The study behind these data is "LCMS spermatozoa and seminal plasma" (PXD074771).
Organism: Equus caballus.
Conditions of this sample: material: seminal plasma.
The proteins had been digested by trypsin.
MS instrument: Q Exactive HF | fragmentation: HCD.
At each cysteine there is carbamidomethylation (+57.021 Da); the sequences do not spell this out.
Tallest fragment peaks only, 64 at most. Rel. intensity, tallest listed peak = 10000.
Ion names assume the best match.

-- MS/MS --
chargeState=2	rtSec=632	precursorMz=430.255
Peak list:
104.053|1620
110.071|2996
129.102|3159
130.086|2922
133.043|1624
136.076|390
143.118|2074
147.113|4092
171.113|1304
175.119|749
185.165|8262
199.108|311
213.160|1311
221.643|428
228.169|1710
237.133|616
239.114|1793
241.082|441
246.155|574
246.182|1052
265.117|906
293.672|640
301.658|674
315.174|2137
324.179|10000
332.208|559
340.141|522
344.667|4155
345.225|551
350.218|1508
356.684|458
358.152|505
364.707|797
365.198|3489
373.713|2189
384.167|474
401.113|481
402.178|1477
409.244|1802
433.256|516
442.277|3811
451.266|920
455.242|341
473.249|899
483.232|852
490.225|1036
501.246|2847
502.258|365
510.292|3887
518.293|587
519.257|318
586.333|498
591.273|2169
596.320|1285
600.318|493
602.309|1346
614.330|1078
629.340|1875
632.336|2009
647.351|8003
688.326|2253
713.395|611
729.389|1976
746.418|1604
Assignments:
  110.071 H immonium
  129.102 y1-H2O
  130.086 y1-NH3
  136.076 Y immonium
  147.113 y1
  185.165 a2
  213.160 b2
  228.169 y2-H2O
  237.133 internal VH
  239.114 internal HT
  246.182 y2
  265.117 internal TY
  315.174 y5-H2O^2
  324.179 y5^2
  332.208 b3-H2O
  350.218 b3
  364.707 y6-H2O^2
  365.198 y6-NH3^2
  373.713 y6^2
  384.167 internal HTY-H2O
  402.178 internal HTY
  409.244 y3
  433.256 b4-H2O
  451.266 b4
  501.246 internal VHTY
  510.292 y4
  586.333 a5
  596.320 b5-H2O
  614.330 b5
  629.340 y5-H2O
  647.351 y5
  713.395 b6
  729.389 y6-NH3
  746.418 y6
Interpretation: LVHTYVK [confident]
Modified residues: none
Formula: C41H66N10O10
Cleavages seen: 6 of 6
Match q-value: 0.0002
Taxon: Equus caballus
Precursor neutral mass: 858.495 Da